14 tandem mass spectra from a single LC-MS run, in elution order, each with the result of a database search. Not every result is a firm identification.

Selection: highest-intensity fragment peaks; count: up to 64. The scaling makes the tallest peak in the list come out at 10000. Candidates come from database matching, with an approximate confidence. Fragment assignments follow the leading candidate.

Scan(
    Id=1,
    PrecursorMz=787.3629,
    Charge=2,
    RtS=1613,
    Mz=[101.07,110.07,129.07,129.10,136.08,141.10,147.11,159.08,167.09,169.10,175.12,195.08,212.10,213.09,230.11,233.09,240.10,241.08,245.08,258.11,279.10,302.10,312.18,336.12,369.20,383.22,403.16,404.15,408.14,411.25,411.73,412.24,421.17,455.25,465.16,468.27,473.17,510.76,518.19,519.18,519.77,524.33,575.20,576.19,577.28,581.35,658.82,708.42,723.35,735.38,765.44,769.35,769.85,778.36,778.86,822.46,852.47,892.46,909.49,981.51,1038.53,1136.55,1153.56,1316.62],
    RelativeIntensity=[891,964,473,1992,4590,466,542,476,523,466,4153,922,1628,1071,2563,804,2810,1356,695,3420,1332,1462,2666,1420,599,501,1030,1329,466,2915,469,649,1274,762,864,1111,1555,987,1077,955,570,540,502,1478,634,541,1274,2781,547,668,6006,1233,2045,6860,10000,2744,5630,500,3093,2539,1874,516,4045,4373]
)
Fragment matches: no assignments
What it could be: none found

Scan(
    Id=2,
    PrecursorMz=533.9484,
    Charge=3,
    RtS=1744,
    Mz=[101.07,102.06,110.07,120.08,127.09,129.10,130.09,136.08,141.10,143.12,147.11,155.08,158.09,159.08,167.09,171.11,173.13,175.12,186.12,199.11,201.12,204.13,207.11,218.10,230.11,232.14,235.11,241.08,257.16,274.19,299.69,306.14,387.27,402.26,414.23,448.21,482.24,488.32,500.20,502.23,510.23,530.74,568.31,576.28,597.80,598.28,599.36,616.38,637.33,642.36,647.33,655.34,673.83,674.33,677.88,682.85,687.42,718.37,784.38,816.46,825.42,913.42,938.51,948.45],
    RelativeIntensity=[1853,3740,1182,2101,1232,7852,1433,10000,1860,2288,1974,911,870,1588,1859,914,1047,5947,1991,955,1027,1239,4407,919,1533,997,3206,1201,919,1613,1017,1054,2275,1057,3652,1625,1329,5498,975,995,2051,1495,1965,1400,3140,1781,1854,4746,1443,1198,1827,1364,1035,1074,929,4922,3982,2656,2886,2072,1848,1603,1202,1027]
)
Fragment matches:
101.07	imm Q
102.06	imm E
158.09	y1-NH3
175.12	y1
199.11	b3-NH3²⁺
257.16	y2-NH3
274.19	y2
299.69	y5-H2O²⁺
387.27	y3
414.23	b3
448.21	b8-H2O²⁺
488.32	y4
500.20	int(PGSEE)
568.31	b5
598.28	b11-H2O²⁺
599.36	y5-NH3
616.38	y5
637.33	b6-H2O
655.34	b6
687.42	y6
784.38	b7
816.46	y7
913.42	b8
What it could be:
1. KLD[+57.0215]PGSEEAQTLVR (prob. 35%)
2. [+57.0215]-KLDPGSEEAQTLVR (prob. 30%)
3. K[+57.0215]LDPGSEEAQTLVR (prob. 5%)
The site of the modification is ambiguous.

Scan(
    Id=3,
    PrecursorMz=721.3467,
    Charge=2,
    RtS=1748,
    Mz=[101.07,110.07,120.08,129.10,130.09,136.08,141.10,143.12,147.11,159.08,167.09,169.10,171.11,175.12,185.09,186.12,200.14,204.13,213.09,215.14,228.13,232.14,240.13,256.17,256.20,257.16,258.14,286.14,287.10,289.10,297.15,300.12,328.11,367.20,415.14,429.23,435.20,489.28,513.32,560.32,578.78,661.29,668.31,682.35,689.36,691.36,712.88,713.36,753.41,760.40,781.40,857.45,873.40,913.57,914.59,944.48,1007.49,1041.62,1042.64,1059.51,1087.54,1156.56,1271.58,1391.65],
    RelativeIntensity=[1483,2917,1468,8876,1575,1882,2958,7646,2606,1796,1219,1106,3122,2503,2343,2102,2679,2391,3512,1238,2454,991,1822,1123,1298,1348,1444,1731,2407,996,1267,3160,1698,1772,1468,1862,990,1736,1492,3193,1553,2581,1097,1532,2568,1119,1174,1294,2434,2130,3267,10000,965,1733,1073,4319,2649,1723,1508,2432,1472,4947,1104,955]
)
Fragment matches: no assignments
What it could be: unknown

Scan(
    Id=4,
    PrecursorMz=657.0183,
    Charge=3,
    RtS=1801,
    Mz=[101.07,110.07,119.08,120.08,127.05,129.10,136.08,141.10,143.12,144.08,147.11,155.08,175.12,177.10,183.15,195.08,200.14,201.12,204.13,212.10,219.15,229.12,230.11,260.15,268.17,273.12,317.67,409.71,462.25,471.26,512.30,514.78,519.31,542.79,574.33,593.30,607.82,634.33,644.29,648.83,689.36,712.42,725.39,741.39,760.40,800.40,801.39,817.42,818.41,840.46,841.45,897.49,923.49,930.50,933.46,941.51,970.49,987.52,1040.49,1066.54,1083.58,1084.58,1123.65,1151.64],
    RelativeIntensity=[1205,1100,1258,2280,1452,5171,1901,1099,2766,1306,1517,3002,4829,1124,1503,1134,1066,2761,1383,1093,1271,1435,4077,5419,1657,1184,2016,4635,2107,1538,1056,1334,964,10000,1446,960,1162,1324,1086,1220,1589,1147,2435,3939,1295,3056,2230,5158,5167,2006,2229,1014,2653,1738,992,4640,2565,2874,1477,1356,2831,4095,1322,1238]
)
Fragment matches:
143.12	a2
175.12	y1
260.15	y4²⁺
317.67	y5²⁺
409.71	y7²⁺
462.25	b8-H2O²⁺
471.26	b8²⁺
514.78	y9²⁺
634.33	y5
644.29	int(PSDSTR)
741.39	b6
800.40	y7-H2O
801.39	y7-NH3
818.41	y7
840.46	b7
923.49	b8-H2O
941.51	b8
1123.65	a10
1151.64	b10
What it could be:
1. IGRIED[+57.0215]VTPIPSDSTRR (prob. 15%)
2. IGRIE[+57.0215]DVTPIPSDSTRR (prob. 15%)
3. [+57.0215]-IGRIEDVTPIPSDSTRR (prob. 5%)
The site of the modification is ambiguous.

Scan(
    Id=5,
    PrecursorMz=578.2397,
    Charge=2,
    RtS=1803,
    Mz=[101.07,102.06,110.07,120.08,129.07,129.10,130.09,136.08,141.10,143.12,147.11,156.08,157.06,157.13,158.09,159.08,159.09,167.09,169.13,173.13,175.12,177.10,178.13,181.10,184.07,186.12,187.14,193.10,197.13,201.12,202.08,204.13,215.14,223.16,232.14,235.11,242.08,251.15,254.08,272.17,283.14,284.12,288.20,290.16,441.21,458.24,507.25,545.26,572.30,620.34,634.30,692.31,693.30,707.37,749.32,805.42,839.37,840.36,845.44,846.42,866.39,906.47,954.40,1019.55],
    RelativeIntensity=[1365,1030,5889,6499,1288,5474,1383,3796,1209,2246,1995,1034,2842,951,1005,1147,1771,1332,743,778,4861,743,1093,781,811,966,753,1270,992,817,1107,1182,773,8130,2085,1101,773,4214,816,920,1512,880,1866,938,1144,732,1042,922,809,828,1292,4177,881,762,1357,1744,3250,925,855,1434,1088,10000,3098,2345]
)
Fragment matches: no assignments
What it could be: unassigned

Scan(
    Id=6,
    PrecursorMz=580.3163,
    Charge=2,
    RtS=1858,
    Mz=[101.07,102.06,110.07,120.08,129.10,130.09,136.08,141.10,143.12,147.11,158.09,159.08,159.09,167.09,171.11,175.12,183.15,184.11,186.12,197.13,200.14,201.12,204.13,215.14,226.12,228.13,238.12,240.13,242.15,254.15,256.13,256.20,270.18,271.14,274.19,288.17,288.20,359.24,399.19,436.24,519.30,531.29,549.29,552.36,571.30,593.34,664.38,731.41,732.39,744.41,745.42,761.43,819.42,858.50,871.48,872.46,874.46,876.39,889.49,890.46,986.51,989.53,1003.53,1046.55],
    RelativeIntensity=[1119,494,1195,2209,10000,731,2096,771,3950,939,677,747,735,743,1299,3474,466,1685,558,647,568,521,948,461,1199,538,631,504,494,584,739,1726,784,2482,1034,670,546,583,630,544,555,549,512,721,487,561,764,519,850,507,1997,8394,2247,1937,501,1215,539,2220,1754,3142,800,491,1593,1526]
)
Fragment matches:
101.07	imm Q
120.08	imm F
129.10	a1
158.09	y1-NH3
159.08	int(AS)
175.12	y1
226.12	int(QP)
238.12	int(PAS-H2O)
256.13	int(PAS)
271.14	b2
288.17	y5-H2O²⁺
288.20	y2
359.24	y3
399.19	b3
436.24	y8-H2O²⁺
593.34	y5
664.38	y6
744.41	y7-NH3
761.43	y7
871.48	y8-H2O
872.46	y8-NH3
889.49	y8
986.51	y9-NH3
1003.53	y9
What it could be:
1. [+57.0215]-VNQPASFAIR (prob. 85%)
Elemental formula: C51H82N16O15; Calculated monoisotopic mass: 1158.6146 Da; Mass error: +3.0 ppm; Bond coverage: 8 of 9; Protein match: Filamin B (FLNB, A0A5F5PVA4); Species: Equus caballus; Order not shown by the fragments: S6-F7

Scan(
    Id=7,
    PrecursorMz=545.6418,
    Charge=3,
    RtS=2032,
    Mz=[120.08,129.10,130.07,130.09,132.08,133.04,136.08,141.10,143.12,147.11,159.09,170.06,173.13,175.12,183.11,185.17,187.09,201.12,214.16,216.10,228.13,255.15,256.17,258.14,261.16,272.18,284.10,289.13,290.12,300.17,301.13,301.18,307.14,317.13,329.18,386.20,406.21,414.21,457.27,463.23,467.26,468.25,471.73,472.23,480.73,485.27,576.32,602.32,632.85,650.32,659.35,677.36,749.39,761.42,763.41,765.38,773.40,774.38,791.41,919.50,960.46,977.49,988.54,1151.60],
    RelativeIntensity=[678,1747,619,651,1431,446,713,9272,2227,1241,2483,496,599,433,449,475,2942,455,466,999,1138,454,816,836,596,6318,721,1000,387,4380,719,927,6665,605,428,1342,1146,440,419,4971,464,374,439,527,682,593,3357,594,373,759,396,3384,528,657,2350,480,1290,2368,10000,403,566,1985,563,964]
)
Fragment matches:
129.10	y1-H2O
130.09	y1-NH3
136.08	imm Y
147.11	y1
173.13	a2
183.11	b2-H2O
201.12	b2
258.14	b3
632.85	y10²⁺
761.42	y13²⁺
988.54	y8
1151.60	y9
What it could be:
1. ISGLIYE[+57.0215]ETRGVLK (prob. 20%)
2. ISGLIYEE[+57.0215]TRGVLK (prob. 20%)
The site of the modification is ambiguous.

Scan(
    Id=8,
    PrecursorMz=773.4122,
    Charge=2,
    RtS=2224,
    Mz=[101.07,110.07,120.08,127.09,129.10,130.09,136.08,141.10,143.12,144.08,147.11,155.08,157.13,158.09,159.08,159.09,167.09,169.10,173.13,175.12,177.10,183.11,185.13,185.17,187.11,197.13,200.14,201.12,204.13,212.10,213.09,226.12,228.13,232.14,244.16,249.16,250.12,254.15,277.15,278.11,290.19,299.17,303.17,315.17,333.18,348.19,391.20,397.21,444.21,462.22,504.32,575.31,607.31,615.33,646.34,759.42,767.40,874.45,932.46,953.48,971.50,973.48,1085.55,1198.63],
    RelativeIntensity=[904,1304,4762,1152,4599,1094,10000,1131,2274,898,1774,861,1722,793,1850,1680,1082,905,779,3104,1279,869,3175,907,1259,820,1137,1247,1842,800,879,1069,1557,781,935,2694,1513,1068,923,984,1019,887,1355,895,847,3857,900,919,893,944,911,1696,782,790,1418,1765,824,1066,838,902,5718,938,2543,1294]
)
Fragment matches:
129.10	y1-H2O
130.09	y1-NH3
136.08	imm Y
147.11	y1
157.13	a2
185.13	b2
200.14	int(IN-CO)
212.10	int(NP)
213.09	int(PD)
228.13	int(IN)
249.16	int(YI-CO)
277.15	int(YI)
315.17	y2-H2O
333.18	y2
348.19	b3
391.20	int(YIN)
397.21	int(PDLA)
444.21	y3-H2O
575.31	y4
646.34	y5
759.42	y6
874.45	y7
1085.55	y9
1198.63	y10
What it could be:
1. LAYINPDLALEE[+57.0215]K (prob. 75%)

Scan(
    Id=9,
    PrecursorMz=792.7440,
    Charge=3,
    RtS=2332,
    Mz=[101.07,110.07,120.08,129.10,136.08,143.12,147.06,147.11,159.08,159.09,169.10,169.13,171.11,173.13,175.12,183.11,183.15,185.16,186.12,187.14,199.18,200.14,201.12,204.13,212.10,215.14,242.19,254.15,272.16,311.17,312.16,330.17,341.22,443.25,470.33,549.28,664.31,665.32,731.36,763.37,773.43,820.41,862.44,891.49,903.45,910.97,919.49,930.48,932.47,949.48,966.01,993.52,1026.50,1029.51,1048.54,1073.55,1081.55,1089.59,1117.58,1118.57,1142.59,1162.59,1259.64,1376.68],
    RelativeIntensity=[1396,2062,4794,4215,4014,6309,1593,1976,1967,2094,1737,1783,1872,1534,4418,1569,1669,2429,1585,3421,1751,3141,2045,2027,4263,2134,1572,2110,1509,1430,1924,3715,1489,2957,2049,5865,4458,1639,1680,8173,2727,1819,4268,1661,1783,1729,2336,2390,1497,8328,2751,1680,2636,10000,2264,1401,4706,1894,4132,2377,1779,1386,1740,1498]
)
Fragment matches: no assignments
What it could be: no reliable match

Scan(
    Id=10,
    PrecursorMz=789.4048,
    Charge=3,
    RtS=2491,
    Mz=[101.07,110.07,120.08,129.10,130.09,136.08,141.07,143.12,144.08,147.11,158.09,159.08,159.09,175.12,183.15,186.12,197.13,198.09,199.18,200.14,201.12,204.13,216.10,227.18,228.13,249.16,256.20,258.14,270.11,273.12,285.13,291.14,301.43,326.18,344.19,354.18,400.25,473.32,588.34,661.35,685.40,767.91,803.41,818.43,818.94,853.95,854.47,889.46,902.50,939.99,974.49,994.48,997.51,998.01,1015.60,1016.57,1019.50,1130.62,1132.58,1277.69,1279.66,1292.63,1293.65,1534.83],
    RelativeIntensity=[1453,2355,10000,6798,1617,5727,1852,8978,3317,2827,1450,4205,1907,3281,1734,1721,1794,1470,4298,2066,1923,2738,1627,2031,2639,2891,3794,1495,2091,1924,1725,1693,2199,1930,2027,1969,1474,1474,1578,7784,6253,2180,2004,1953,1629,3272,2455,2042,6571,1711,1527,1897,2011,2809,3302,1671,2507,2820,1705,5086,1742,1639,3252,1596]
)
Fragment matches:
120.08	imm F
129.10	y1-H2O
130.09	y1-NH3
141.07	b2-H2O
147.11	y1
159.08	b2
186.12	y2-H2O
198.09	b3-H2O
204.13	y2
216.10	b3
258.14	int(GSI)
273.12	b4
354.18	b5-H2O
473.32	y4
588.34	y5
767.91	y14²⁺
818.43	y15²⁺
853.95	y16²⁺
889.46	y17²⁺
902.50	y8
939.99	y18²⁺
997.51	y19²⁺
998.01	y19²⁺ isotope
1015.60	y9
1130.62	y10
1277.69	y11
1534.83	y14
What it could be:
1. GTGGVDTAATGSIFDISNLDRLGK at M+1 (prob. 99%)
Elemental formula: C100H165N29O37; Calculated monoisotopic mass: 2364.1921 Da; Bond coverage: 17 of 23; Protein match: Creatine kinase U-type, mitochondrial (CKMT1B, A0A9L0RPV2); Species: Equus caballus; Order not shown by the fragments: G1-T2, G11-I13, S17-L19, R21-L22

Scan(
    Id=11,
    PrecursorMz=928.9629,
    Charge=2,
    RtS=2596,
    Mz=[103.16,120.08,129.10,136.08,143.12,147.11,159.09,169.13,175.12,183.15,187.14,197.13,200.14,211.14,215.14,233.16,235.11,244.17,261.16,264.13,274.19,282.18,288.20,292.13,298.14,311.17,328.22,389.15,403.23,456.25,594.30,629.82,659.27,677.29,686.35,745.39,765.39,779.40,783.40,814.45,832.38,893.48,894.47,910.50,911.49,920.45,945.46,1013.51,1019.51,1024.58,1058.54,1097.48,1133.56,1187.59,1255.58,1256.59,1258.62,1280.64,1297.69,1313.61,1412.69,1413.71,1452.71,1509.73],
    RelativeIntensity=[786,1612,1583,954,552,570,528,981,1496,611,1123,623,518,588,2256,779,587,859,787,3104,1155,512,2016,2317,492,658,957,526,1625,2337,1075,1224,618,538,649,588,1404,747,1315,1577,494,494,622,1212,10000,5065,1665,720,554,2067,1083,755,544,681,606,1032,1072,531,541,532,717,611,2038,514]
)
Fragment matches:
120.08	imm F
136.08	imm Y
175.12	y1
264.13	a2
288.20	y2
292.13	b2
311.17	int(PVN)
403.23	y3
456.25	y4-H2O
779.40	y7
783.40	y14²⁺
920.45	precursor-NH3²⁺
1013.51	y9
1256.59	y11
1452.71	y13
What it could be:
1. [+57.0215]-AYLPVNESFGFTADLR (prob. 70%)

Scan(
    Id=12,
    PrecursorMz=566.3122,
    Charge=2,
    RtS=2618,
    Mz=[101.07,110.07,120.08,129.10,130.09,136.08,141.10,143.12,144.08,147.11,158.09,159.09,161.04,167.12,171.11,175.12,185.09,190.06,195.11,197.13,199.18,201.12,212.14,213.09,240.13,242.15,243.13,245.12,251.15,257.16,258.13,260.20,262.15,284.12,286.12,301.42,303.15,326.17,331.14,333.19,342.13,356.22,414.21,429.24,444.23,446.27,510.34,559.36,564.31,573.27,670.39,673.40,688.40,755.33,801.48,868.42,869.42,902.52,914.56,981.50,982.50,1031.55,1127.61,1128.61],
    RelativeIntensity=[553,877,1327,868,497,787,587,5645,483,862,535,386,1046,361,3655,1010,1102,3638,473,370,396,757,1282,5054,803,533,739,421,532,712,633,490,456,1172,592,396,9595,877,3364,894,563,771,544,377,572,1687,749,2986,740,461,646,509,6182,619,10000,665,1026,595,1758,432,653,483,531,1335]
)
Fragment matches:
158.09	y1-NH3
175.12	y1
190.06	a1
243.13	int(IE)
245.12	y2-NH3
262.15	y2
303.15	a2
331.14	b2
333.19	y3
356.22	int(LIE)
429.24	y4-NH3
444.23	b3
446.27	y4
559.36	y5
573.27	b4
688.40	y6
801.48	y7
914.56	y8
What it could be:
1. [+57.0215]-C[+57.0215]LIEILASR (prob. 75%)

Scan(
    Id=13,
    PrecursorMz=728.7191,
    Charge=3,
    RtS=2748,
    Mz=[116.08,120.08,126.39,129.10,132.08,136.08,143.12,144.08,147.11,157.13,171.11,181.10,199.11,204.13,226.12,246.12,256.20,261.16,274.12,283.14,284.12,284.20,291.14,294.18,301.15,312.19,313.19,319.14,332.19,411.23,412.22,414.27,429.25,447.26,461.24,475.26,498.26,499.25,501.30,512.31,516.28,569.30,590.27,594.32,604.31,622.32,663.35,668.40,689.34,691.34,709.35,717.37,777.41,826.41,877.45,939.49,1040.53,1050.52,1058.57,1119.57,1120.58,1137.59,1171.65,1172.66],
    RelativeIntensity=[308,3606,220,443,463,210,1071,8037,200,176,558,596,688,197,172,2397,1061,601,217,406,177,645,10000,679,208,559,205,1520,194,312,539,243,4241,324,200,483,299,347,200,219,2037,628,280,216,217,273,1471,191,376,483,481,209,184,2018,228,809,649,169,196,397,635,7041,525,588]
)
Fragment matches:
129.10	y1-H2O
143.12	a2
147.11	y1
171.11	b2
256.20	a3
284.20	b3
461.24	y4
590.27	y5
668.40	b7
689.34	y6
What it could be:
1. VAIAALEVLEEENLVENAEK at M+1 (prob. 65%)

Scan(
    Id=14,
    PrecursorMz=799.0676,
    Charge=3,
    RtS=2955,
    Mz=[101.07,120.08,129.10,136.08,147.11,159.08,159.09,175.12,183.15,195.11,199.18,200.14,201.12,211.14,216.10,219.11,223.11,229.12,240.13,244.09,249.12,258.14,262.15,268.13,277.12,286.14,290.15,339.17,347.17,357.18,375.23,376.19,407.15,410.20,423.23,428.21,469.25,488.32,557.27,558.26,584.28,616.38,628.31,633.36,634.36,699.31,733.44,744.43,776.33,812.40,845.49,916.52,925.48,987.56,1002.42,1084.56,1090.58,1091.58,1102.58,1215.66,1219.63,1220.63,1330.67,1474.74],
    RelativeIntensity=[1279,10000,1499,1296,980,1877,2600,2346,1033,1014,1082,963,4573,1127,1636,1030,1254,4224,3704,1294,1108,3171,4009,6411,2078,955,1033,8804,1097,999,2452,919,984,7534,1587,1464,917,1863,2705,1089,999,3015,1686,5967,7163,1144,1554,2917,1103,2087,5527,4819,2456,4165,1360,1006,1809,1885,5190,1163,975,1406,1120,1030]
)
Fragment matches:
101.07	imm Q
120.08	imm F
159.08	a1
175.12	y1
201.12	int(LS)
219.11	int(AF)
229.12	int(DL)
258.14	a2
262.15	y2
268.13	b2-H2O
286.14	b2
290.15	int(AAF)
339.17	b3-H2O
347.17	int(FAQ)
357.18	b3
375.23	y3
407.15	int(FGSD)
410.20	b4-H2O
428.21	b4
488.32	y4
557.27	b5-H2O
616.38	y5
628.31	b6-H2O
744.43	y6
845.49	y7
916.52	y8
987.56	y9
1102.58	y10
1215.66	y11
1474.74	y14
What it could be:
1. E[+57.0215]VAAFAQFGSDLDAATQQLLSR (prob. 65%)

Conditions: The biological source of the sample is Equus caballus. Embryo samples concentrated on 10K Amicon filters, short SDS-PAGE, in-gel reduction, alkylation, LysC and trypsin digestion; nano-LC on a 50 cm C18 EasySpray column coupled to a Q Exactive HF-X, data-dependent acquisition, MaxQuant analysis. Conditions of this sample: material: embryo (conceptus). Protease used: trypsin. Fragmentation technique: HCD.